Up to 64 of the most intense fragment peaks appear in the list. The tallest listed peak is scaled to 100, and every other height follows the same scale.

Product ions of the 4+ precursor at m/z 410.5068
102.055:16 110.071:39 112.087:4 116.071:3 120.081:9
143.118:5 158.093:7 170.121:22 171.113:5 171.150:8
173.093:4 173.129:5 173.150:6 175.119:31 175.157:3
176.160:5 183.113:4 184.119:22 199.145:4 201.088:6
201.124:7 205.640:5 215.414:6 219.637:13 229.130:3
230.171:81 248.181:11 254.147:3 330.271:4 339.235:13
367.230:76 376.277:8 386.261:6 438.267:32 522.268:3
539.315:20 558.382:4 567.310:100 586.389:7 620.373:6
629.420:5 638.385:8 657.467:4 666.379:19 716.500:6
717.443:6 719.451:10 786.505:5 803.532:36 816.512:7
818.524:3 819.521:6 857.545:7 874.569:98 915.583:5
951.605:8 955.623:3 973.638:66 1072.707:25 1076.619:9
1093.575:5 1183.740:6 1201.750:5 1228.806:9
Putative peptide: [+229.1629]-HAEVVASIK[+229.1629]AR
Probability: 99%
Close rivals: none found
Elemental formula: C67[13C]8H129N19[15N]2O19; Theoretical neutral mass: 1637.9983 Da; Precursor mass error: -0.1 ppm; Cleavages seen: 8 of 10; Source protein: Na(+)/H(+) exchange regulatory cofactor NHE-RF2 (NHERF2, Q15599); Organism: Homo sapiens; Observed mass: 1637.998 Da; Order not shown by the fragments: I8-A10
Peak identities: 102.06 [imm E]; 110.07 [imm H]; 112.09 [imm R-NH3]; 143.12 [int(VA-CO)]; 158.09 [y1-NH3]; 171.11 [int(VA)]; 171.15 [int(VV-CO)]; 173.09 [int(AE-CO)]; 173.13 [int(SI-CO)]; 175.12 [y1]; 183.11 [int(SI-H2O)]; 184.12 [b1++]; 199.15 [int(VV)]; 201.09 [int(AE)]; 201.12 [int(SI)]; 219.64 [b2++]; 229.13 [y2-NH3]; 230.17 [cleaved tag]; 339.24 [a1]; 367.23 [b1]; 438.27 [b2]; 539.32 [a3]; 558.38 [int(SIK[+229.1629])]; 567.31 [b3]; 586.39 [y3-NH3]; 629.42 [int(ASIK[+229.1629])]; 638.39 [a4]; 666.38 [b4]; 716.50 [y4]; 786.51 [y5-NH3]; 803.53 [y5]; 857.55 [y6-NH3]; 874.57 [y6]; 955.62 [y7-H2O]; 973.64 [y7]; 1072.71 [y8]; 1183.74 [y9-H2O]; 1201.75 [y9]

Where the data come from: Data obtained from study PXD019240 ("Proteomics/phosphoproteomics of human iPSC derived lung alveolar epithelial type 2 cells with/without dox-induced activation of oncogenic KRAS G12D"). The material is from Homo sapiens. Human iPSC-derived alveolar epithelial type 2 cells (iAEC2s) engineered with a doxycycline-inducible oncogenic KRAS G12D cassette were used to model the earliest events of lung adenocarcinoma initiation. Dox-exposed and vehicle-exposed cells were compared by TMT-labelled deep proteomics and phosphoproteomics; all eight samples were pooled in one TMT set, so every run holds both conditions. Experimental condition: strain: iPSC line with NKX2-1 GFP and SFTPC tdTomato reporters; material: iPSC-derived alveolar epithelial type 2 cells; genotype: doxycycline-inducible KRAS G12D in AAVS1; extract: whole proteome; tmt mix: doxycycline vs vehicle. The protein sample was treated with trypsin for digestion. Data acquired on Q Exactive HF-X. Multiply charged fragments may be listed at their singly charged m/z, since the data were charge-deconvoluted.